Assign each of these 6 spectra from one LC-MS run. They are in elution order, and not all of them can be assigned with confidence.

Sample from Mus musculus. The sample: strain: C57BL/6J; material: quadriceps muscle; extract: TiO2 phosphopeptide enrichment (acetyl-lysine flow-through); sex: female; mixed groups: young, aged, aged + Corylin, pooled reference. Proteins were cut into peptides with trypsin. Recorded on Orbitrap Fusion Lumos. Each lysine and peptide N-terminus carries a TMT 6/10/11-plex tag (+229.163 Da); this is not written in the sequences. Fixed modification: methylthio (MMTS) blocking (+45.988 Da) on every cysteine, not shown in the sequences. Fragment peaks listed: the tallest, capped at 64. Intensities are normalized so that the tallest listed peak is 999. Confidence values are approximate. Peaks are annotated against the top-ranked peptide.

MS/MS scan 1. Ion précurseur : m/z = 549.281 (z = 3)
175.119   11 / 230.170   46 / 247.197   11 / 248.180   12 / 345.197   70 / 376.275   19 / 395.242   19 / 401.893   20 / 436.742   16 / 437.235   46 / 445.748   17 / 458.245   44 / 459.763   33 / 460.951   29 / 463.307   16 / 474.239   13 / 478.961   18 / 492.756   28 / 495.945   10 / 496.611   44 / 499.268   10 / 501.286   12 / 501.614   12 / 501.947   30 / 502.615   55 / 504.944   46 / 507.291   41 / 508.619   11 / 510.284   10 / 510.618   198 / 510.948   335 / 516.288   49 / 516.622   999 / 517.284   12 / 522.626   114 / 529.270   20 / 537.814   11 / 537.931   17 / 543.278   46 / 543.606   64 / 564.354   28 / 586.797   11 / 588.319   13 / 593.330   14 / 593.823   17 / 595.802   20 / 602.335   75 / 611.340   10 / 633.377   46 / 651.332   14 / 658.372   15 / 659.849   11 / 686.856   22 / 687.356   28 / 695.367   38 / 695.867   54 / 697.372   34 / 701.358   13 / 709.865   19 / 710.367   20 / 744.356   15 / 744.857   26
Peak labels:
m/z 376.275: y1 +K
m/z 463.307: y2 +S
m/z 564.354: y3 +T
m/z 586.797: y7++
m/z 345.197: b1 +D
m/z 474.239: b2 +E
m/z 458.245: b5++ +RER
m/z 633.377: y4-H3PO4
m/z 395.242: y5-H3PO4++
m/z 459.763: y6-H3PO4++
m/z 537.814: y7-H3PO4++
m/z 492.756: b6-H3PO4++
m/z 516.622: precursor-H3PO4+++
m/z 543.278: precursor-H2O+++
m/z 543.606: precursor-NH3+++
m/z 230.170: intact tag
Peptide candidates: {"DERERS[+79.9663]TSK": "95%"}
Explained intensity: 47% | Backbone bonds with an ion: 6 of 8 | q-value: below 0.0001 | Observed mass: 1644.821 Da

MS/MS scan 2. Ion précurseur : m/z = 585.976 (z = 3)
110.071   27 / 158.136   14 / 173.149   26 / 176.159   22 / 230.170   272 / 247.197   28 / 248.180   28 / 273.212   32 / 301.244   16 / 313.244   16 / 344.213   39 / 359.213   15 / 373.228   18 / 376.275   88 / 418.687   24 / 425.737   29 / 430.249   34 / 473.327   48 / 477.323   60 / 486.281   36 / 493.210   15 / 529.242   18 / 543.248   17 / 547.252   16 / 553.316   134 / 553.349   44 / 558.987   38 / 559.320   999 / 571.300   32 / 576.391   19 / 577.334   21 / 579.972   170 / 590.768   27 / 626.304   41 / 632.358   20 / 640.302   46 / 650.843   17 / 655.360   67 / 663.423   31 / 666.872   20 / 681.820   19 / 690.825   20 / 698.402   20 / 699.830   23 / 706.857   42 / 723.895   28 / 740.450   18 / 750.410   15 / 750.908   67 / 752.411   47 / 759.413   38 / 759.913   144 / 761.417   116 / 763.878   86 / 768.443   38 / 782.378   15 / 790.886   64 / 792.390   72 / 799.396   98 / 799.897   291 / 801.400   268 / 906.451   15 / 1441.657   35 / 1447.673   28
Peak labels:
m/z 376.275: y1 +K
m/z 477.323: y2 +T
m/z 576.391: y3 +V
m/z 663.423: y4 +S
m/z 906.451: y5 +Y[+79.9663]
m/z 632.358: y6++ +K
m/z 706.857: y7++ +C
m/z 344.213: b1 +N
m/z 493.210: b2 +C
m/z 425.737: b3++ +K
m/z 547.252: b4++ +Y[+79.9663]
m/z 590.768: b5++ +S
m/z 640.302: b6++ +V
m/z 690.825: b7++ +T
m/z 681.820: b7-H2O++
m/z 553.316: precursor-H3PO4+++
m/z 579.972: precursor-H2O+++
m/z 230.170: intact tag
Peptide candidates: {"NCKY[+79.9663]SVTK": "99%"}
Explained intensity: 25% | Backbone bonds with an ion: 7 of 7 | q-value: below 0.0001 | Observed mass: 1754.906 Da

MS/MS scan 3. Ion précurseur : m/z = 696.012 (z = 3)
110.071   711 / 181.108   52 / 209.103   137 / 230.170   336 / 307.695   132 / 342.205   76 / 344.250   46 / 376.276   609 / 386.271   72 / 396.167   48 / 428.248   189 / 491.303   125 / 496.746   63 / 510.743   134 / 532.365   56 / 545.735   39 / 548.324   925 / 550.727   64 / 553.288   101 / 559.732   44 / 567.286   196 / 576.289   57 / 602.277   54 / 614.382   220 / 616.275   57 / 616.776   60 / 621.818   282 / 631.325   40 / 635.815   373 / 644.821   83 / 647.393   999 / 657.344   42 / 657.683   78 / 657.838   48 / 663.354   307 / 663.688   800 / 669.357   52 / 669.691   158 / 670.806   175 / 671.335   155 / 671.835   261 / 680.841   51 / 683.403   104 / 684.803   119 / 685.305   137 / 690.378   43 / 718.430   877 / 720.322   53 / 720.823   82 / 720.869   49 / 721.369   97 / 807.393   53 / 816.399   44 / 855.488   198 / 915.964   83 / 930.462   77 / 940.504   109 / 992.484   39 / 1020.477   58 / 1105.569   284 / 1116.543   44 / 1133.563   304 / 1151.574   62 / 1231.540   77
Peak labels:
m/z 376.276: y1 +K
m/z 491.303: y2 +D
m/z 548.324: y3 +G
m/z 647.393: y4 +V
m/z 718.430: y5 +A
m/z 855.488: y6 +H
m/z 428.248: y6++
m/z 386.271: b1 +R
m/z 614.382: b3 +LD
m/z 307.695: b3++
m/z 559.732: b7++
m/z 1231.540: b8 +L
m/z 616.275: b8++
m/z 684.803: b9++ +H
m/z 720.322: b10++ +A
m/z 644.821: y10-NH3++
m/z 683.403: b4-H3PO4
m/z 342.205: b4-H3PO4++
m/z 1020.477: b7-H3PO4
m/z 510.743: b7-H3PO4++
m/z 550.727: b7-H2O++
m/z 1133.563: b8-H3PO4
m/z 567.286: b8-H3PO4++
m/z 635.815: b9-H3PO4++
m/z 671.335: b10-H3PO4++
m/z 720.869: b11-H3PO4++
m/z 663.354: precursor-H3PO4+++
m/z 181.108: int(HA-CO)
m/z 209.103: int(HA)
m/z 110.071: immonium H
m/z 230.170: intact tag
m/z 616.776: b8++ isotope
m/z 685.305: b9++ isotope
m/z 720.823: b10++ isotope
Peptide candidates: {"RLDS[+79.9663]STCLHAVGDK": "95%"}
Explained intensity: 71% | Backbone bonds with an ion: 9 of 13 | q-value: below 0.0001 | Observed mass: 2085.014 Da

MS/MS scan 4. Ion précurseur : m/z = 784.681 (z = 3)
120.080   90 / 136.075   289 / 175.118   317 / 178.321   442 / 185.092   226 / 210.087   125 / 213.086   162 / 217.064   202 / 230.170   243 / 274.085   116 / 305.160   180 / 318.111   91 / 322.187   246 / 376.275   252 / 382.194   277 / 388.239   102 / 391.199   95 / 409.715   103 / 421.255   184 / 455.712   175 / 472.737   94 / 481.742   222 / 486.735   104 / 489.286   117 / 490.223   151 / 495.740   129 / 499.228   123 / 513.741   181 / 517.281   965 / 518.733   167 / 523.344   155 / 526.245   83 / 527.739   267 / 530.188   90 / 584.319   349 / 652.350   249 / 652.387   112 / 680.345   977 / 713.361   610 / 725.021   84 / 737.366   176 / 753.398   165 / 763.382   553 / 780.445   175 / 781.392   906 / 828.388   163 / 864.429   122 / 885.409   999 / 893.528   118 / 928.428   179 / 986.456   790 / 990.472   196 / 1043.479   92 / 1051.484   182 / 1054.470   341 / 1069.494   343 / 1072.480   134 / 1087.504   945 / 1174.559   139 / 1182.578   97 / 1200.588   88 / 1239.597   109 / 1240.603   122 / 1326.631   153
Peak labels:
m/z 175.118: y1 +R
m/z 322.187: y2 +F
m/z 421.255: y3 +V
m/z 584.319: y4 +Y
m/z 713.361: y5 +E
m/z 828.388: y6 +D
m/z 885.409: y7 +G
m/z 986.456: y8 +T
m/z 1087.504: y9 +T
m/z 1200.588: y10 +L
m/z 388.239: b2 +GT
m/z 517.281: b3 +E
m/z 680.345: b4 +Y
m/z 781.392: b5 +T
m/z 928.428: b6 +M[+15.9949]
m/z 305.160: y2-NH3
m/z 1069.494: y9-H2O
m/z 1182.578: y10-H2O
m/z 1239.597: y11-H2O
m/z 1326.631: y12-H3PO4
m/z 763.382: b5-H2O
m/z 864.429: b6-CH4SO
m/z 1054.470: b8-H3PO4
m/z 489.286: a3
m/z 652.350: a4
m/z 753.398: a5
m/z 120.080: immonium F
m/z 136.075: immonium Y
m/z 230.170: intact tag
m/z 1240.603: y11-H2O isotope
Peptide candidates: {"GTEYTM[+15.9949]S[+79.9663]GLTTGDEYVFR": "98%"}
Explained intensity: 67% | Backbone bonds with an ion: 15 of 17 | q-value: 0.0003 | Observed mass: 2351.021 Da

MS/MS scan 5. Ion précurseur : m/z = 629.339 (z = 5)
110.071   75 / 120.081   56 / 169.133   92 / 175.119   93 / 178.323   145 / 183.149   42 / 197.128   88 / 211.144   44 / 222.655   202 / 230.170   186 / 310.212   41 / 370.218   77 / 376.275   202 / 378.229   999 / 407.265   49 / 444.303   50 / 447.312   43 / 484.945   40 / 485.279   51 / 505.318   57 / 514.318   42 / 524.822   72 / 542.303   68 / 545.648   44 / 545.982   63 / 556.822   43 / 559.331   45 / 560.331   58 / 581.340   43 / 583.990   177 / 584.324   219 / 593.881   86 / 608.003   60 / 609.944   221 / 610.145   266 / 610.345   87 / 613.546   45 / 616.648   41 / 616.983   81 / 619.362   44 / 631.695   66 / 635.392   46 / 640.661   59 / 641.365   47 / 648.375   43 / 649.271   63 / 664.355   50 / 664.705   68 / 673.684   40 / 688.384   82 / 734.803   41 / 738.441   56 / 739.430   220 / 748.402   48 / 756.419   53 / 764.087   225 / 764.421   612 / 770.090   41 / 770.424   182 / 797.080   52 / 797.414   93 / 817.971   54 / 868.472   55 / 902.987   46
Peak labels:
m/z 175.119: y1 +R
m/z 444.303: y3 +LR
m/z 222.655: y3++
m/z 559.331: y4 +D
m/z 378.229: y6++ +PV
m/z 648.375: y12++
m/z 514.318: b3 +AVN
m/z 756.419: b6 +NAG
m/z 556.822: b9++ +ISR
m/z 616.648: b15+++
m/z 542.303: y4-NH3
m/z 610.345: b4-H2O
m/z 817.971: b14-H3PO4++
m/z 581.340: int(PVDLR)
m/z 230.170: intact tag
m/z 616.983: b15+++ isotope
Peptide candidates: {"AVNNAGISRPS[+79.9663]RISDAVAALDPVDLRR": "45%", "AVNNAGISRPSRIS[+79.9663]DAVAALDPVDLRR": "35%", "AVNNAGIS[+79.9663]RPSRISDAVAALDPVDLRR": "10%"}
The fragments leave the site open.
Observed mass: 3141.659 Da

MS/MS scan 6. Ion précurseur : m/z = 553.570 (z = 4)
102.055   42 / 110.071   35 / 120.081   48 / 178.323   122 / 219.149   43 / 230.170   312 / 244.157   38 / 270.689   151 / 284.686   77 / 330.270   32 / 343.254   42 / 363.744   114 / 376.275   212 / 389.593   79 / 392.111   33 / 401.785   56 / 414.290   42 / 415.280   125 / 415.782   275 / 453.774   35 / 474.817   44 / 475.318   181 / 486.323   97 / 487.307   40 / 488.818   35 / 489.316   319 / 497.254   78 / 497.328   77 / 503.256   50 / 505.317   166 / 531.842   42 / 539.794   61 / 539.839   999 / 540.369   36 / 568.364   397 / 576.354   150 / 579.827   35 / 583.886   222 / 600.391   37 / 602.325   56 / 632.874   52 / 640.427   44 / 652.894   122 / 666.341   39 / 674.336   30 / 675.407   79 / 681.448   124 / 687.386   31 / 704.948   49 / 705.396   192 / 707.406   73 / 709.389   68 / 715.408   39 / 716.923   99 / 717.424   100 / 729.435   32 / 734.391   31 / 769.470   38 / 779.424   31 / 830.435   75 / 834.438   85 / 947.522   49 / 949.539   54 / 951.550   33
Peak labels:
m/z 376.275: y1 +K
m/z 505.317: y2 +E
m/z 576.354: y3 +A
m/z 705.396: y4 +E
m/z 834.438: y5 +E
m/z 947.522: y6 +L
m/z 652.894: y7++ +K
m/z 716.923: y8++ +Q
m/z 343.254: b1 +L
m/z 414.290: b2 +A
m/z 666.341: b4 +T[+79.9663]A
m/z 779.424: b5 +L
m/z 632.874: b7++ +QK
m/z 487.307: y2-H2O
m/z 244.157: y2-H2O++
m/z 687.386: y4-H2O
m/z 497.328: b3-H3PO4
m/z 568.364: b4-H3PO4
m/z 681.448: b5-H3PO4
m/z 583.886: b7-H3PO4++
m/z 640.427: b8-H3PO4++
m/z 704.948: b9-H3PO4++
m/z 769.470: b10-H3PO4++
m/z 600.391: int(KLE)
m/z 729.435: int(KLEE)
m/z 102.055: immonium E
m/z 230.170: intact tag
m/z 717.424: y8++ isotope
Peptide candidates: {"LAT[+79.9663]ALQKLEEAEK": "99%"}
Explained intensity: 43% | Backbone bonds with an ion: 11 of 12 | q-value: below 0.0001 | Observed mass: 2210.251 Da